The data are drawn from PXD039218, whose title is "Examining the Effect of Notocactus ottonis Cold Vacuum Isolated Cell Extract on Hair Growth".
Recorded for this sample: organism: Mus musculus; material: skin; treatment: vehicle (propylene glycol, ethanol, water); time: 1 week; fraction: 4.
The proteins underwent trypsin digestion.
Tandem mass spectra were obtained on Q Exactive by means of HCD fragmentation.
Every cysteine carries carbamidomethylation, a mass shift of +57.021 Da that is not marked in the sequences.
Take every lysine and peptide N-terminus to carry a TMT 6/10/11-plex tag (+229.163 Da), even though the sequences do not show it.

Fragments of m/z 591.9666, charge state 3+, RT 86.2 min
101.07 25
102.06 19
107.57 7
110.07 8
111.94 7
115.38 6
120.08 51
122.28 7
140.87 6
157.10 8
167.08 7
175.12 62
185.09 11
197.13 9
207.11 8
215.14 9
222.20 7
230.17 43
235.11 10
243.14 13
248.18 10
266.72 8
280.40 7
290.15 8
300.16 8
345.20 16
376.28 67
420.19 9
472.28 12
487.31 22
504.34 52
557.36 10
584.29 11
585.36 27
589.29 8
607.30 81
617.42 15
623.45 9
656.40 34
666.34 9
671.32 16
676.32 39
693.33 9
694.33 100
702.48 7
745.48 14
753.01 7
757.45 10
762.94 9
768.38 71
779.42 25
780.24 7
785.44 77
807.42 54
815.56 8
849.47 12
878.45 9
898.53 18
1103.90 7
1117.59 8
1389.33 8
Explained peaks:
- y1 +R, 175.12
- y2 +D, 290.15
- y4 +FF, 584.29
- y5 +S, 671.32
- y6 +P, 768.38
- b1 +D, 345.20
- b3 +FD, 607.30
- b4 +S, 694.33
- b5 +L, 807.42
- b6 +A, 878.45
- y3-17, 420.19
- b3-18, 589.29
- b4-18, 676.32
- a4, 666.34
- a5, 779.42
- PS-28 internal, 157.10
- PS-18 internal, 167.08
- PS internal, 185.09
- SF-28 internal, 207.11
- SF internal, 235.11
- imm Q, 101.07
- imm F, 120.08
- tag ion, 230.17
Best hit: DFDSLAQPSFFDR
Certainty: 0.99
Modifications: only the fixed ones | Chemical formula: C78[13C]4H117N18[15N]O25 | Monoisotopic mass: 1772.8573 Da | Error: +11.7 ppm | Cleavages seen: 10 of 12 | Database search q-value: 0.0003 | Source protein: Collagen alpha-2(VI) chain (Col6a2, Q02788) | Position in protein: 1016-1028 | Order not shown by the fragments: F2-D3